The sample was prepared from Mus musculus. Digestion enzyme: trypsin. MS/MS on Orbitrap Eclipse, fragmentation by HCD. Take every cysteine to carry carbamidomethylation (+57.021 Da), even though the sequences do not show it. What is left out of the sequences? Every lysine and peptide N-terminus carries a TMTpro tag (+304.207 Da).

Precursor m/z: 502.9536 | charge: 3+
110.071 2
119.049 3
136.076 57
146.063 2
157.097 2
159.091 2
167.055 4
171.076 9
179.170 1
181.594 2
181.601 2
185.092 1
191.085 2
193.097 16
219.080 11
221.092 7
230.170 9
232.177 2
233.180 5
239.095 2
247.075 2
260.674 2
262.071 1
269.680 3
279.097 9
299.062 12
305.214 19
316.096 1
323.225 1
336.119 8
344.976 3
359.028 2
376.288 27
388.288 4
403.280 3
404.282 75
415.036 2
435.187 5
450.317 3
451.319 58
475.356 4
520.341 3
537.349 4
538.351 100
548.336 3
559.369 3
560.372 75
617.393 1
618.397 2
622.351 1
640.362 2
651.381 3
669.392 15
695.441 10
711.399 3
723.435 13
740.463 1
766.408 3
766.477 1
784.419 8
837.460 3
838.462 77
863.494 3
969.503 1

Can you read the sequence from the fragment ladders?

Precursor m/z 502.9536 at 3+ works out to 1505.839 Da neutral mass.

y ladder from the C-terminus, baseline water + proton = 19.018:
y1 451.319: +432.301 = K(+304.21)
y2 538.351: +87.032 = S
y3 669.392: +131.041 = M
y4 784.419: +115.027 = D
Delta (MH+ - last y): 722.43 = a gap that this step does not resolve

With a proton (1.007) as the starting point, the b ladder from the N-terminus reads:
b1 404.282: +403.275 = V with the terminal +304.21
b ion 560.372: +156.090 = a mass that would fit R, or G + V
b ion 723.435: +163.063 = Y
b ion 838.462: +115.027 = D
b ion 969.503: +131.041 = M
How far from the last b ion to MH+ minus water? 519.33 = a mass that would fit K(+304.21) + S

Putting the steps together: V<156.090>YDMSK. This is not a full sequence.

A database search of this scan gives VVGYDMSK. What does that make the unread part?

- VG: calculated 156.090, observed 156.090
Total: 1505.841 Da calculated, 1505.839 Da from the precursor.

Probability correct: 99%
Peak labels:
136.08: imm(Y)
157.10: int(VG)
191.09: int(MS-CO)
193.10: int(GY-CO)
219.08: int(MS)
221.09: int(GY)
247.08: int(DM)
260.67: y2-H2O(2+)
269.68: y2(2+)
279.10: int(YD)
305.21: whole tag
336.12: int(GYD)
376.29: a1
404.28: b1
435.19: int(VGYD)
451.32: y1
475.36: a2
520.34: y2-H2O
538.35: y2
560.37: b3
651.38: y3-H2O
669.39: y3
695.44: a4
723.44: b4
766.41: y4-H2O
784.42: y4
838.46: b5
969.50: b6